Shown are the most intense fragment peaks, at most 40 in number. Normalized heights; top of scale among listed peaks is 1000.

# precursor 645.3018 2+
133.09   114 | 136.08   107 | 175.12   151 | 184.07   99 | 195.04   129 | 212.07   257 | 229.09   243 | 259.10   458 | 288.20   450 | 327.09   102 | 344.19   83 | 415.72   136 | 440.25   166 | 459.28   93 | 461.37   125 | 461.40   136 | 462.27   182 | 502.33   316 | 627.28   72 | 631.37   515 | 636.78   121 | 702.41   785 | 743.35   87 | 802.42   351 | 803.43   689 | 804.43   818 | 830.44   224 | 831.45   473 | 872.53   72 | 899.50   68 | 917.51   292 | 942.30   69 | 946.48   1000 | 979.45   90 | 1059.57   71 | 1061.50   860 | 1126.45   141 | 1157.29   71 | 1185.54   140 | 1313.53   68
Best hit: NNDDEAETLLR
Est. probability: 0.99
Alternative assignments: n/a
Molecular formula: C51H84N16O23
Matched intensity: 51%
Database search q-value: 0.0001
Observed mass: 1288.589 Da
Order taken from the database: T8-L9
Interpreted peaks:
175.12  y1+
288.20  y2+
502.33  y4+
631.37  y5+
702.41  y6+
831.45  y7+
946.48  y8+
1061.50  y9+
229.09  b2+
212.07  b2-NH3+
327.09  b3-NH3+
636.78  precursor-NH3++

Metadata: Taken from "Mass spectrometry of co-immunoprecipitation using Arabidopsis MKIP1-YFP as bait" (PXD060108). Organism(s): Arabidopsis thaliana. Co-immunoprecipitation with anti-YFP beads coupled to shotgun proteomics was used to identify proteins bound to the plastid protein MKIP1 in Arabidopsis lines expressing MKIP1-YFP, with untransformed wild-type (Col-0) plants as controls. Three independent experiments with multiple replicate plants were analysed separately. The peptides result from digestion with trypsin. Data were collected on Q Exactive. Multiply charged fragments may be listed at their singly charged m/z, since the data were charge-deconvoluted.